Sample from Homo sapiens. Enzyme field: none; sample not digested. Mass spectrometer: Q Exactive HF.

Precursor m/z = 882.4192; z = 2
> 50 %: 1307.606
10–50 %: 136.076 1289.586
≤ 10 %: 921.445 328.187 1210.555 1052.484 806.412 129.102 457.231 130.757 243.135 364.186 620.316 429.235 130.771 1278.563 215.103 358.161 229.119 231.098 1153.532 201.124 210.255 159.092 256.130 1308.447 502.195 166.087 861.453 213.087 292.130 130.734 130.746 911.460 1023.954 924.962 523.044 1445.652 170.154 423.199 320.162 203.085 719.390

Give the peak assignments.
mz,ion
201.124,DL-CO internal
215.103,b2
229.119,DL internal
243.135,LE internal
256.130,PGT internal
320.162,y3
328.187,b3
358.161,DLE internal
429.235,a4
457.231,b4
502.195,PGTMD internal
620.316,y6
719.390,y7
806.412,y8
921.445,y9
1052.484,y10
1153.532,y11
1210.555,y12
1289.586,y13-H2O
1307.606,y13

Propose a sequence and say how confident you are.
VDLEPGTMDSVRSGPFG
Est. probability: 99%

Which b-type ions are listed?
b2, b3 and b4.

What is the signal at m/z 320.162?
Peak at m/z 320.162, assigned y3: the last 3 residues (PFG), charge 1+.